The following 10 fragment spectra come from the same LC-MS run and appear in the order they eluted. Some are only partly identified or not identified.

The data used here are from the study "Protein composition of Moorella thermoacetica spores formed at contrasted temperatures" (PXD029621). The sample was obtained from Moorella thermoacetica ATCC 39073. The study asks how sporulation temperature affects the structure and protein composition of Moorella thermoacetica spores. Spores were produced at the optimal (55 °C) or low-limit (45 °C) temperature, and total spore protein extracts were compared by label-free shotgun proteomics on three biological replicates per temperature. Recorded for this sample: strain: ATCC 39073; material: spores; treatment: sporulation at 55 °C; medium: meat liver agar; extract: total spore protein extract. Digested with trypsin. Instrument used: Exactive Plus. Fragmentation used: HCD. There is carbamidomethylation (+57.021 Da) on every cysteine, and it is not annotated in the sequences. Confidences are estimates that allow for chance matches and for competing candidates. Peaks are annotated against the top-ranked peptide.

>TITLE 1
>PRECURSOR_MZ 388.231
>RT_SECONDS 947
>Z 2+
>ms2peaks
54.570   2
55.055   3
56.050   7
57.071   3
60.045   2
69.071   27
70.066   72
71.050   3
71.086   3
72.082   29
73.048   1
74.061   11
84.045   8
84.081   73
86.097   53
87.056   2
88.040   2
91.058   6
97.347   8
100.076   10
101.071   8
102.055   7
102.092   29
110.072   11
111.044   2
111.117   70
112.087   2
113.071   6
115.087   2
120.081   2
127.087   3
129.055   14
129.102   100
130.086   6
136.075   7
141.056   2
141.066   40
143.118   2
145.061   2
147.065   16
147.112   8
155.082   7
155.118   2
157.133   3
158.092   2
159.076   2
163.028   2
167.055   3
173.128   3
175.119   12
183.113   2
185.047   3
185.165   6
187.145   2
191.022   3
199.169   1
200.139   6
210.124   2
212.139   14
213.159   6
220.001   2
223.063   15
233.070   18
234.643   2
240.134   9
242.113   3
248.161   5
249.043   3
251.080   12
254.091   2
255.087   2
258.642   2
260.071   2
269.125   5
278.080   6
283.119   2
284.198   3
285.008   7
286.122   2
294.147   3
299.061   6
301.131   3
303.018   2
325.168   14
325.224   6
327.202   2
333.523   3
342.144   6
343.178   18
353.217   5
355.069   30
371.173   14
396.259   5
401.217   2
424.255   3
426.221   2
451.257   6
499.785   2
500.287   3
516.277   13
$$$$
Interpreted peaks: none made
Peptide: no reliable match
Precursor neutral mass: 774.447 Da

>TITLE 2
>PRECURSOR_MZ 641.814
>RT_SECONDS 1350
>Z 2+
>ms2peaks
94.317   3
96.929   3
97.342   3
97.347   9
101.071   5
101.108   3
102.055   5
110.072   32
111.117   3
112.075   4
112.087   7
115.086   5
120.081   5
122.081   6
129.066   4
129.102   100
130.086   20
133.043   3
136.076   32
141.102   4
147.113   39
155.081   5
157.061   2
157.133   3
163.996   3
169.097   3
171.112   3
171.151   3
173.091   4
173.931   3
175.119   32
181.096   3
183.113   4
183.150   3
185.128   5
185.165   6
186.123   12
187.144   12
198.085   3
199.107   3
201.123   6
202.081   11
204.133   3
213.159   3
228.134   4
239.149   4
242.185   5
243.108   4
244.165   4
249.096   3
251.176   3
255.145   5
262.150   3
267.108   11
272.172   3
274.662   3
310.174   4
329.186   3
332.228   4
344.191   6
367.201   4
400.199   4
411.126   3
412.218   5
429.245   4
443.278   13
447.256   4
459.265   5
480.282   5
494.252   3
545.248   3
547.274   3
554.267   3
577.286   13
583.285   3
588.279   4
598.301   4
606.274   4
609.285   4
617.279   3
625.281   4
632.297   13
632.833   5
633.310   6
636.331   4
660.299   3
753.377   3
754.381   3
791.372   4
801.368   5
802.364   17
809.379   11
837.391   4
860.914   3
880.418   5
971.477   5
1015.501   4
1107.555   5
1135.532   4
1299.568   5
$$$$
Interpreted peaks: none made
Peptide: none found
Precursor neutral mass: 1281.613 Da

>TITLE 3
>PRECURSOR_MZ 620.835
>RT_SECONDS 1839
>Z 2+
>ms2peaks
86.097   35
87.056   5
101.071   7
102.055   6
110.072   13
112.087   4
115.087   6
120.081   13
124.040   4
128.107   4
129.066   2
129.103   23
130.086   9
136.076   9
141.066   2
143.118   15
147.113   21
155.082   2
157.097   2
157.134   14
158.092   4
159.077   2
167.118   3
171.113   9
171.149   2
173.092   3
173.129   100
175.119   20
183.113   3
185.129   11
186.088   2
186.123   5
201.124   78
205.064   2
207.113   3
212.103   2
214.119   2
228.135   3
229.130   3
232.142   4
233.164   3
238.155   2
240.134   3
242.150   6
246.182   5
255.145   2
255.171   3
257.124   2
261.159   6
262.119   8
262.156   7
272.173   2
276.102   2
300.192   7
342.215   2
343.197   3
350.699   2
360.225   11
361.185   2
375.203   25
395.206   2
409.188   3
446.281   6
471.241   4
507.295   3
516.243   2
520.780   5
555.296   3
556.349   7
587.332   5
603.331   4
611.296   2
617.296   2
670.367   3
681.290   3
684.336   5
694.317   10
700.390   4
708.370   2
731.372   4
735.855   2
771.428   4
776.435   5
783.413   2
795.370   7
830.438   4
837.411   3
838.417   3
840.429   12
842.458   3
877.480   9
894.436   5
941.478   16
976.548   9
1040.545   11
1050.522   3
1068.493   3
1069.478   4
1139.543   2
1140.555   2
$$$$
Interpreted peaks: none made
Peptide: none found
Precursor neutral mass: 1239.655 Da

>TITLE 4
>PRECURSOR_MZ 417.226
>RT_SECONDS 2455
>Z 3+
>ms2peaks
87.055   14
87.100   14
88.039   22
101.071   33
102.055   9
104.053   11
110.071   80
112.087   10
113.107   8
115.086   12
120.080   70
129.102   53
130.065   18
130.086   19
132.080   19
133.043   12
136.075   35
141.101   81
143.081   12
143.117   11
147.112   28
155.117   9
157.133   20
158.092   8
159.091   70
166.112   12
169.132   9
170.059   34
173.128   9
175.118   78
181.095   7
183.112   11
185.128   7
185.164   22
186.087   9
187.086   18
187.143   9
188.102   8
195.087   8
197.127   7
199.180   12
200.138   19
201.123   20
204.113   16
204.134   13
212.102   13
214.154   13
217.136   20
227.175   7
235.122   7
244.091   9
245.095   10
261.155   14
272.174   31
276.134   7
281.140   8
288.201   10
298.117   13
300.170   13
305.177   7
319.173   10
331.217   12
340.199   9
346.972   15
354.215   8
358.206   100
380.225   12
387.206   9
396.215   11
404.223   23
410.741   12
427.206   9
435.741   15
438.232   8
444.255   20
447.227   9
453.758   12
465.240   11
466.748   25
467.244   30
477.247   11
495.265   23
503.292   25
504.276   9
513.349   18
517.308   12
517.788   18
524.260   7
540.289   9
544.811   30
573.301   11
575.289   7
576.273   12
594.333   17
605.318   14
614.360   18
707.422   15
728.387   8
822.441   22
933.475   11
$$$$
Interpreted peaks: 358.206 y4; 110.071 imm(H); 159.091 imm(W); 129.102 y1-H2O; 101.071 imm(Q); 272.174 a2; 467.244 y9-NH3++; 147.112 y1; 466.748 y9-H2O++; 495.265 y5; 88.039 imm(D); 822.441 y8; 130.086 y1-NH3; 594.333 y6; 707.422 y7; 261.155 y3; 204.134 y2; 300.170 b2; 212.102 int PGG; 465.240 int DIVH; 933.475 y9-NH3; 340.199 y4-H2O; 354.215 y7++
Peptide: IWQDIVHPGGK
ID confidence: confident
Not ruled out: none in contention
Modified residues: none | Precursor neutral mass: 1248.656 Da

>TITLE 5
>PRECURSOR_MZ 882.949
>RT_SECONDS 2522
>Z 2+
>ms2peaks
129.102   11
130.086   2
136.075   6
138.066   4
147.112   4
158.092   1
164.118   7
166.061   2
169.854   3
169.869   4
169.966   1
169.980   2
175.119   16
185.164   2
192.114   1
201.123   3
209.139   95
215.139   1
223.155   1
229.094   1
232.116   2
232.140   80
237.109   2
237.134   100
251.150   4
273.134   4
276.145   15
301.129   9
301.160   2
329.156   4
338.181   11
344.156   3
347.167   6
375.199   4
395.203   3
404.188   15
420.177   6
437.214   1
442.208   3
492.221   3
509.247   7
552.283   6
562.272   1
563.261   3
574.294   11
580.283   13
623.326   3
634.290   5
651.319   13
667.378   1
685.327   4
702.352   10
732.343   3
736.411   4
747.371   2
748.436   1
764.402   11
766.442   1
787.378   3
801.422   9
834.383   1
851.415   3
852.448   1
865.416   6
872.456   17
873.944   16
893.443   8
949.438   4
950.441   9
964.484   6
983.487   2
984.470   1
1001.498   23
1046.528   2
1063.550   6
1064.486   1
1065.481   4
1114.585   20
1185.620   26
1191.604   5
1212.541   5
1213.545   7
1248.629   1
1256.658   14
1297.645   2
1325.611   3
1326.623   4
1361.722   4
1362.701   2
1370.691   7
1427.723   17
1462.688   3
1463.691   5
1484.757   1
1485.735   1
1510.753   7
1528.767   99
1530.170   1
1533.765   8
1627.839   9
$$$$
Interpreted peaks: none made
Peptide: unassigned
Precursor neutral mass: 1763.883 Da
Some peaks fit a peptide that may have been co-isolated: HVTGNAAIEAVQGIGNGR [z=2] - 175.119 y1; 232.140 y2; 237.134 b2; 338.181 b3; 395.203 b4; 509.247 b5; 580.283 b6; 651.319 b7; 764.402 b8; 893.443 b9; 964.484 b10; 1063.550 b11; 1191.604 b12; 1248.629 b13; 1361.722 b14

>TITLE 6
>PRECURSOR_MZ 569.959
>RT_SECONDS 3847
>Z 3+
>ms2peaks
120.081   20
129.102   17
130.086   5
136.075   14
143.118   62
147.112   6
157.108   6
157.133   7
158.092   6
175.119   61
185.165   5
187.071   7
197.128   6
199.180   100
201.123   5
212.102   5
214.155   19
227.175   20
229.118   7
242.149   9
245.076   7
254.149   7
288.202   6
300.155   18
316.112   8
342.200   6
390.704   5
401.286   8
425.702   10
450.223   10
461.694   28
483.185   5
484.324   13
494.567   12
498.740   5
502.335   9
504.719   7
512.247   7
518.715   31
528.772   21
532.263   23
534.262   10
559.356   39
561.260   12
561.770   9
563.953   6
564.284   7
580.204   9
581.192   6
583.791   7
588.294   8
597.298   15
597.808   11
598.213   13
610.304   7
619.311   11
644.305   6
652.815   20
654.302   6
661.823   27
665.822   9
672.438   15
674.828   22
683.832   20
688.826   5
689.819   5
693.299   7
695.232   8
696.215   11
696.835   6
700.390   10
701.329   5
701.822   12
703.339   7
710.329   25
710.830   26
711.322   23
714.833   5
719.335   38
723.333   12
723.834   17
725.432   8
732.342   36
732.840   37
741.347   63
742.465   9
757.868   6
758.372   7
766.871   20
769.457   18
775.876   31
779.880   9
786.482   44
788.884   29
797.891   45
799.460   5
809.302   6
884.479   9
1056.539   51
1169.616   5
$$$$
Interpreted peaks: none made
Peptide: no reliable match
Precursor neutral mass: 1706.855 Da

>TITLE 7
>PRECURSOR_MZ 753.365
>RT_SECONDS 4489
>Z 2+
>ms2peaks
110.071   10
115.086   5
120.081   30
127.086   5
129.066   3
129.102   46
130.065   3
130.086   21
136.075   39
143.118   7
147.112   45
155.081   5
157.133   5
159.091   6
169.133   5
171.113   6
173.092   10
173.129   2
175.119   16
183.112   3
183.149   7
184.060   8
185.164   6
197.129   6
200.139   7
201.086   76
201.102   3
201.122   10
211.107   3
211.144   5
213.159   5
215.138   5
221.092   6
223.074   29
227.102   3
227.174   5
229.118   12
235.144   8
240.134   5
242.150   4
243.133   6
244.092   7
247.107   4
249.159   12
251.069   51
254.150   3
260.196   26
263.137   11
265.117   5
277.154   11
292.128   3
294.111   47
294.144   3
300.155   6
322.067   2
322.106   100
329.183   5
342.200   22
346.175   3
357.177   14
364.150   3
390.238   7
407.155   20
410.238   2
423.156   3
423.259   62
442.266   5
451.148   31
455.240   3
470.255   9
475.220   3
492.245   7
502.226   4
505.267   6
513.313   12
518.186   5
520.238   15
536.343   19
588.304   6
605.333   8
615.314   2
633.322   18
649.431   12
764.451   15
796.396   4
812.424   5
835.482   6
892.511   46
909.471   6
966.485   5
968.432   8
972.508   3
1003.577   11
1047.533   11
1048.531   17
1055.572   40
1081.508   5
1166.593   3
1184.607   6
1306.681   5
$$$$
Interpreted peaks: none made
Peptide: unknown
Precursor neutral mass: 1504.715 Da

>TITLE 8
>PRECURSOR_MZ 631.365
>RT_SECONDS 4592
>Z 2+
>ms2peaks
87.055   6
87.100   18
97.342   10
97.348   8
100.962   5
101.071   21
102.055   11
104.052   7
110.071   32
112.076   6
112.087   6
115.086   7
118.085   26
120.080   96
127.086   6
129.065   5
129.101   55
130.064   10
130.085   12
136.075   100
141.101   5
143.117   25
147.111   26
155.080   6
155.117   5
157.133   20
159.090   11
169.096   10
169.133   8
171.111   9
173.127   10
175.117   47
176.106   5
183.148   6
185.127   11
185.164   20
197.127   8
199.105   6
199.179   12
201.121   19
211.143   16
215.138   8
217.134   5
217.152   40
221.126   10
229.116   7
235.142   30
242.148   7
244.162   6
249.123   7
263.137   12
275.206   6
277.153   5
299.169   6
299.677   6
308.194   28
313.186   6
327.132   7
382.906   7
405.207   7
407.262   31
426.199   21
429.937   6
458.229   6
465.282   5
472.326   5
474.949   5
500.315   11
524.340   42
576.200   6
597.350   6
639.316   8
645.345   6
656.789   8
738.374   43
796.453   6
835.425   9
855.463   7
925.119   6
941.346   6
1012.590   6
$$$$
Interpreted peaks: 136.075 imm(Y); 738.374 b6; 524.340 y5; 217.152 y2; 407.262 int PPLV; 235.142 a2; 308.194 int PPL; 118.085 y1; 426.199 b3; 101.071 imm(Q); 263.137 b2; 835.425 b7; 405.207 int YLQ; 313.186 int LQA
Peptide: VYYLQAPPLVV
ID confidence: probable
Not ruled out: none in contention
Modified residues: none | Precursor neutral mass: 1260.715 Da

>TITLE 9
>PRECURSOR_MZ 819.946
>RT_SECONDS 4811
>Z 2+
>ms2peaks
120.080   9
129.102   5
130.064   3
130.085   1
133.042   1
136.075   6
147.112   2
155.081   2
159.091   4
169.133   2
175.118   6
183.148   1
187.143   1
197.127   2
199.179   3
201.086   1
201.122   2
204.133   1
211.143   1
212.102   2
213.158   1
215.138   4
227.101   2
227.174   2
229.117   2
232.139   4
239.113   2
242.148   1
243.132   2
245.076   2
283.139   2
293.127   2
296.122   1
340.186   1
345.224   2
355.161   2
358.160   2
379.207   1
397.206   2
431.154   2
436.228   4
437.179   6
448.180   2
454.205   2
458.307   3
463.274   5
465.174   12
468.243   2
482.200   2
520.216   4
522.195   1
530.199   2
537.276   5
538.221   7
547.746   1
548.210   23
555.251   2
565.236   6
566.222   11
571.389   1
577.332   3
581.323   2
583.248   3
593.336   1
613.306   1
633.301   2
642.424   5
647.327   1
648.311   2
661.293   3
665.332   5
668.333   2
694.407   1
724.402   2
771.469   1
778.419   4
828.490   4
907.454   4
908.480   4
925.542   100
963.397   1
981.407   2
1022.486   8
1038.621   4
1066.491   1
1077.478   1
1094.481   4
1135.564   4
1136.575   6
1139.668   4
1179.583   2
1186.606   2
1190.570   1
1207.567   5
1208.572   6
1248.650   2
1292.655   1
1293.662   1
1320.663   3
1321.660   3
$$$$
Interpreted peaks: none made
Peptide: unknown
Precursor neutral mass: 1637.877 Da

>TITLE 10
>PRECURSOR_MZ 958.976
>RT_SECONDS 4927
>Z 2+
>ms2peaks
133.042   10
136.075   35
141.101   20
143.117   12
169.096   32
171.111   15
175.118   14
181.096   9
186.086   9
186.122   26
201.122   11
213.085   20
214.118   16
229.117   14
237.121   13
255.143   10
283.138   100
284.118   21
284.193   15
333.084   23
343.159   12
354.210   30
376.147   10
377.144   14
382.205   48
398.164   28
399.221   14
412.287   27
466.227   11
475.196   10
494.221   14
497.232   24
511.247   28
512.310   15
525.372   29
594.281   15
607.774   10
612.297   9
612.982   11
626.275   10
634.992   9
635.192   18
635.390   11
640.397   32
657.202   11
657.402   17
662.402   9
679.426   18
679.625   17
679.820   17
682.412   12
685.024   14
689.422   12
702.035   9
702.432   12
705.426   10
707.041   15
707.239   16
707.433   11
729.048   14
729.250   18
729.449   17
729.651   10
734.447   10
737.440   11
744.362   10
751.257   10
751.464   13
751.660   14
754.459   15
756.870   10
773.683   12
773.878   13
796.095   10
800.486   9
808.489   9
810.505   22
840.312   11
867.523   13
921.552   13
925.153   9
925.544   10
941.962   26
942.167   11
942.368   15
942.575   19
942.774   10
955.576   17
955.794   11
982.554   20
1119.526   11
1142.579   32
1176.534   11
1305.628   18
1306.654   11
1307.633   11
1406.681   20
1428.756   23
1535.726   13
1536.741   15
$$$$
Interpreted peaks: none made
Peptide: unidentified
Precursor neutral mass: 1915.937 Da